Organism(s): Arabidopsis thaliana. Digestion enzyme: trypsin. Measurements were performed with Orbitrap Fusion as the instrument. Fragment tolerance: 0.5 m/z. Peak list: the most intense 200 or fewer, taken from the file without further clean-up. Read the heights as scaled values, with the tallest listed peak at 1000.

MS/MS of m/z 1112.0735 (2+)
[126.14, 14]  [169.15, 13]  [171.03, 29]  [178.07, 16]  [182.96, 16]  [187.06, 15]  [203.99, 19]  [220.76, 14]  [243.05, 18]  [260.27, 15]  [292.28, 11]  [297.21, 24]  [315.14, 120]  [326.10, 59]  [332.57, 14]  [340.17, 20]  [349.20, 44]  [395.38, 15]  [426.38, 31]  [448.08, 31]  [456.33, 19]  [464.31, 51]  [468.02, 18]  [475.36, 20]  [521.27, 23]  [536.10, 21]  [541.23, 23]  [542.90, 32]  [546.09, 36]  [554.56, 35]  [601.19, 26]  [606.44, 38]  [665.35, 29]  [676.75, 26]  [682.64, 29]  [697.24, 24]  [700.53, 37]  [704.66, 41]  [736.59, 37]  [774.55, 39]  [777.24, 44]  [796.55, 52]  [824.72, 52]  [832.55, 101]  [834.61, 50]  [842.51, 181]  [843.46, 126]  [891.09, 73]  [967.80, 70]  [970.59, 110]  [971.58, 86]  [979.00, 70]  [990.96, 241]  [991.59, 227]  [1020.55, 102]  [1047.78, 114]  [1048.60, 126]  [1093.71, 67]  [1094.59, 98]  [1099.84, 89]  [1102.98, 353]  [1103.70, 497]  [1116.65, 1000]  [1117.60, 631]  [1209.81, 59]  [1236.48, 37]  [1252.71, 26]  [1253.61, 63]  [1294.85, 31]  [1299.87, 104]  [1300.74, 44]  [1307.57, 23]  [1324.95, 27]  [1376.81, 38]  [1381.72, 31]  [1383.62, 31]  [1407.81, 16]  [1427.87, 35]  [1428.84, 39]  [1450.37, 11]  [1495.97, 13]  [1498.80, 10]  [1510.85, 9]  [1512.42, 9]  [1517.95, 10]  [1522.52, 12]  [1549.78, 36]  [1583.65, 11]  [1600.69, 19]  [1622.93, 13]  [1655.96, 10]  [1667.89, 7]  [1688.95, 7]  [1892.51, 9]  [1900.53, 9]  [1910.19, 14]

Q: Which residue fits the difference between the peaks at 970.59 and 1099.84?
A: Between the peaks lies a gap of 129.25, matching glutamate (E), for which the residue mass is 129.04.

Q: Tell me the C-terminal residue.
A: K, that is, lysine.

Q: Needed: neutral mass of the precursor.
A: It comes to 2222.132 Da, via (m/z − 1.00728) × 2.

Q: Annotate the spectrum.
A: 315.14 = y3 +PAK | 970.59 = y9 | 1099.84 = y10 +E | 1299.87 = y12 +AE | 1427.87 = y13 +K | 990.96 = y18 2+ | 1047.78 = y19 2+ +I | 697.24 = b6 | 796.55 = b7 +V | 1253.61 = b11 | 1549.78 = b14 +PAK | 297.21 = y3-H2O | 426.38 = y4-H2O | 1102.98 = precursor-H2O 2+ | 971.58 = y9 13C | 1300.74 = y12 13C

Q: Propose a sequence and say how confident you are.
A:
1. EIPVEEVKAEEPAKTEEPAK - 0.99

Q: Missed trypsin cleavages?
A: 2 altogether: after K8 and K14.

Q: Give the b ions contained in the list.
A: b6, b7, b11 and b14.

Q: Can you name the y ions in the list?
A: y3, y9, y10, y12, y13, y18 and y19.

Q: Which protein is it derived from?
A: Plasma membrane-associated cation-binding protein 1 (PCAP1, Q96262), residues 138 to 157 (other genes whose proteins hold it: 2).